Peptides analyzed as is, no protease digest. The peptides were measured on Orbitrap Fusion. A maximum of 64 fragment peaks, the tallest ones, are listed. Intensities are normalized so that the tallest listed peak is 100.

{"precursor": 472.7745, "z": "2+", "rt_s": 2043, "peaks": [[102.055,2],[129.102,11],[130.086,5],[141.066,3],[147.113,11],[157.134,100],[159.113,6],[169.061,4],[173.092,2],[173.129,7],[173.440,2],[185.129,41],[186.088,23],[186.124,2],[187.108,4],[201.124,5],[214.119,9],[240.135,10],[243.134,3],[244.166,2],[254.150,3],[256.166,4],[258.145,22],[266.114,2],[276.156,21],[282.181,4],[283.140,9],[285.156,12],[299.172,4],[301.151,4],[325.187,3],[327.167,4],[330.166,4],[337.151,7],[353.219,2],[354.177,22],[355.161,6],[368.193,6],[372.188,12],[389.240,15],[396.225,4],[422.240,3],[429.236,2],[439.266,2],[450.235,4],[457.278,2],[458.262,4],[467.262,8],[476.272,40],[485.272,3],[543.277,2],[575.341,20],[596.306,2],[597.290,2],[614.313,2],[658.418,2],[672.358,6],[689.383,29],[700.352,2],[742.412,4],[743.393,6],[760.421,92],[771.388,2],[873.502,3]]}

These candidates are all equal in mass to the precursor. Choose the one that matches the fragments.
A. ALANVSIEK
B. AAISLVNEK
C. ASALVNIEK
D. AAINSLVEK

The answer is ALANVSIEK, option A.

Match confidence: 99%
Assigned peaks: [(147.11, "y1"), (276.16, "y2"), (389.24, "y3"), (476.27, "y4"), (575.34, "y5"), (689.38, "y6"), (760.42, "y7"), (873.50, "y8"), (185.13, "b2"), (256.17, "b3"), (129.10, "y1-H2O"), (130.09, "y1-NH3"), (258.15, "y2-H2O"), (458.26, "y4-H2O"), (672.36, "y6-NH3"), (742.41, "y7-H2O"), (743.39, "y7-NH3"), (157.13, "a2"), (159.11, "int VS-CO"), (173.13, "int SI-CO"), (186.09, "int AN"), (186.12, "int NV-CO"), (187.11, "int VS"), (201.12, "int SI"), (214.12, "int NV"), (243.13, "int IE"), (283.14, "int NVS-H2O"), (285.16, "int ANV"), (299.17, "int LAN"), (301.15, "int NVS"), (330.17, "int SIE"), (372.19, "int ANVS"), (429.24, "int VSIE"), (102.06, "immonium E")]